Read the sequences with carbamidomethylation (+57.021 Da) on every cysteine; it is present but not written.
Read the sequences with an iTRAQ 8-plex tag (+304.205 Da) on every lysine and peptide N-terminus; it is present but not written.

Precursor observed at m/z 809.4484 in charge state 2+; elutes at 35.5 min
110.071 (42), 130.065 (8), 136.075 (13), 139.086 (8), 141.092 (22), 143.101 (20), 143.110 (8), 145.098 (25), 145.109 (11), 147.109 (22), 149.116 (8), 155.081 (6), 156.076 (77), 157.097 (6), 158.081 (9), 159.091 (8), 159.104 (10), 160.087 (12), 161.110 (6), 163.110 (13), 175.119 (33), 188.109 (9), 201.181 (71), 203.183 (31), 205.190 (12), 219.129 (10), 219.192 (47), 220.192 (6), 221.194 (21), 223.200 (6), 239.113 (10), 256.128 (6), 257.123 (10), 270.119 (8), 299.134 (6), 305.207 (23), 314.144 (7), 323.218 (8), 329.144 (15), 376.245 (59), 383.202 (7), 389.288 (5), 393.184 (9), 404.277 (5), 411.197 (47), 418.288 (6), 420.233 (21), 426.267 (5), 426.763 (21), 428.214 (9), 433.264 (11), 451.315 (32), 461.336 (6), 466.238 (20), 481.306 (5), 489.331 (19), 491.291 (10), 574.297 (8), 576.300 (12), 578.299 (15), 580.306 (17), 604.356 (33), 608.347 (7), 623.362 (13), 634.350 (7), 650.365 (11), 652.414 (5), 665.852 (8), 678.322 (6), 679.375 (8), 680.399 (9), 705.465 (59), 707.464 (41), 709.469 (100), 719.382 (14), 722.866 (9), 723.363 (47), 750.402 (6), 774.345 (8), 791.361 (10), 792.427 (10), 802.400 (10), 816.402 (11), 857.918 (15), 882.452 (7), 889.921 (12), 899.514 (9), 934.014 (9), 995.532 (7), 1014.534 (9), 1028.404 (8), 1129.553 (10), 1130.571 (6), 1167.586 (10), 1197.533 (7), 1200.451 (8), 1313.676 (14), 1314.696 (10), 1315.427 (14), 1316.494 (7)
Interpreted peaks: 451.315 is y1 +K, 623.362 is y3 +GD, 899.514 is y5 +YL, 1014.534 is y6 +D, 1129.553 is y7 +N[Deamidated], 376.245 is b1 +A, 489.331 is b2 +L, 604.356 is b3 +N[Deamidated], 719.382 is b4 +D, 882.452 is b5 +Y, 995.532 is b6 +L, 1167.586 is b8 +GD, 461.336 is a2, 136.075 is Y immonium
Candidates:
1. ALN[Deamidated]DYLGDK 80%

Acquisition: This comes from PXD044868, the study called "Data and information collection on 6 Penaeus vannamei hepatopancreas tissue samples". Sample origin: Penaeus vannamei. Sample details: material: hepatopancreas; treatment: white spot syndrome virus infection; time: 12 h post infection. The proteins had been digested by trypsin. The measurements were made on Q Exactive HF.